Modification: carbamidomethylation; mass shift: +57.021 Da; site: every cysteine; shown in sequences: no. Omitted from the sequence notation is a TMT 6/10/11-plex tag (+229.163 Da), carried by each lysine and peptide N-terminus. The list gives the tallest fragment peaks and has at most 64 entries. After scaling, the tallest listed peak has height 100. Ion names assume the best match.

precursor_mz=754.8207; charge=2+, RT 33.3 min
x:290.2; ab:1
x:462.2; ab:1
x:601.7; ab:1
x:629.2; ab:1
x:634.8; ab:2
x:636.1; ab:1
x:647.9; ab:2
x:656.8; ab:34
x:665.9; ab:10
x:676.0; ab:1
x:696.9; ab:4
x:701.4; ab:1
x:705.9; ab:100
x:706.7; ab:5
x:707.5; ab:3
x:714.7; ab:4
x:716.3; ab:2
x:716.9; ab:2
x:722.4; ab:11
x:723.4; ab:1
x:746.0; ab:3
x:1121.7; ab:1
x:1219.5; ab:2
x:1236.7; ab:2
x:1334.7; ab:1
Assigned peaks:
290.2	y2 +DR
462.2	y4 +GD
1121.7	b8-H3PO4
705.9	parent-H3PO4++
746.0	parent-H2O++
Assignment: RES[+79.9663]VVS[+79.9663]GDDR (probable, 90%)
Modified residues: phosphorylation on S3 and phosphorylation on S6 | Molecular formula: C51[13C]4H96N17[15N]O27P2 | Monoisotopic mass: 1507.6272 Da | Precursor mass error: -0.2 ppm | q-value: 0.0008 | Protein match: Microtubule-associated protein 1B (Map1b, P14873) | Residues: 987-996 | Protein's organism: Mus musculus | Observed mass: 1507.627 Da | Order not shown by the fragments: R1-S6, G7-D8, D9-R10

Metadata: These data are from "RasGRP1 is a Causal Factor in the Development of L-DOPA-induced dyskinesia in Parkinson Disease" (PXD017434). Sample source (organism): Mus musculus. Sample details: material: striatum; treatment: L-DOPA; extract: phosphopeptide enrichment (Fe-NTA). The enzyme used for digestion was trypsin. MS/MS on Orbitrap Fusion, fragmentation by CID. Fragment tolerance: 0.5 m/z.